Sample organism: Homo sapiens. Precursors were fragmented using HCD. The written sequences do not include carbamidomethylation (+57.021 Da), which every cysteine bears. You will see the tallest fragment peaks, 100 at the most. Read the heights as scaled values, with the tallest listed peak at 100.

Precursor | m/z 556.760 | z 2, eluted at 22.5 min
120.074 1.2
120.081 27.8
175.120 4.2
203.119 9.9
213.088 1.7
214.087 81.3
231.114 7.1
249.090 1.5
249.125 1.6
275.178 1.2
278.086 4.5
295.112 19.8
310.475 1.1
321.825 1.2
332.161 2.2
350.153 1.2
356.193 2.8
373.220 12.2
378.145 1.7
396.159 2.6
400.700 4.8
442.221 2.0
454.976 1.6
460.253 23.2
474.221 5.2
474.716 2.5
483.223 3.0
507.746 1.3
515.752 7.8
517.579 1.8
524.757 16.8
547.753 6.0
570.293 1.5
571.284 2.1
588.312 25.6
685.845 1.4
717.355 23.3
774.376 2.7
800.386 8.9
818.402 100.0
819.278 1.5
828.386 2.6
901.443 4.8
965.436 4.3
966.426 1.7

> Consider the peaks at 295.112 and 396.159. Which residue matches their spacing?
The gap comes to 101.047. The residue that fits is threonine (T), residue mass 101.048.

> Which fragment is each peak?
175.120 (y1), 373.220 (y3), 460.253 (y4), 588.312 (y5), 717.355 (y6), 818.402 (y7), 965.436 (y8), 483.223 (y8++), 295.112 (b2), 396.159 (b3), 356.193 (y3-NH3), 571.284 (y5-NH3), 800.386 (y7-H2O), 400.700 (y7-H2O++), 901.443 (y8-CH4SO), 474.221 (y8-H2O++), 231.114 (b2-CH4SO), 332.161 (b3-CH4SO), 524.757 (p-CH4SO++), 547.753 (p-H2O++), 249.090 (internal M(+15.99)T), 120.081 (F immonium)

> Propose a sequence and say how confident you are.
FM(+15.99)TEQSPTR, firm